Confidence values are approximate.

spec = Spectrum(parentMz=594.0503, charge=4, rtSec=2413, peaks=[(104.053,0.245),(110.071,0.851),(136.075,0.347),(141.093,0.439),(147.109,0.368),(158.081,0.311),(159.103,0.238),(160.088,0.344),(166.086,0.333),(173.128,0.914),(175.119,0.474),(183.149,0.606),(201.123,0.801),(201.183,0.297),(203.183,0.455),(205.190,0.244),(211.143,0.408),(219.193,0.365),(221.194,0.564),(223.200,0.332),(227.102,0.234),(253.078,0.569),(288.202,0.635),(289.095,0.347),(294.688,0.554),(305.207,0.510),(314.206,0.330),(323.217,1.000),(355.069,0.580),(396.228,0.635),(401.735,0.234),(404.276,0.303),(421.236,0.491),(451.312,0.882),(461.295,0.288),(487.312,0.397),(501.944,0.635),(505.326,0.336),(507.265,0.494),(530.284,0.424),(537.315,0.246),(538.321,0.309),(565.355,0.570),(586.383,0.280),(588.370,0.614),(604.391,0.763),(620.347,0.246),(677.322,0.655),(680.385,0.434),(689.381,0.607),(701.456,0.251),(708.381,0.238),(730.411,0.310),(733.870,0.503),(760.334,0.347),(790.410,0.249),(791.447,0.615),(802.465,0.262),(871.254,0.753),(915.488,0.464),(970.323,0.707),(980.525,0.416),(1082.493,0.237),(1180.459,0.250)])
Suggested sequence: (itraq8)-SDIEDSMIC(cam)AGVPEGGK(itraq8), probability 90%
Calculated monoisotopic mass: 2372.1813 Da; Error: -3.9 ppm
Annotation: 451.31 y1, 396.23 y5^2, 791.45 y5, 565.36 y3, 305.21 whole tag, 507.27 b2, 620.35 b3, 104.05 immonium M, 1082.49 b7

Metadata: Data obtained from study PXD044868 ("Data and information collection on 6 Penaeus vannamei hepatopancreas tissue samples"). Sampled organism(s): Penaeus vannamei. Conditions of this sample: material: hepatopancreas; treatment: white spot syndrome virus infection; time: 12 h post infection. Enzymatic digestion was performed using trypsin. Acquisition was done on Q Exactive HF.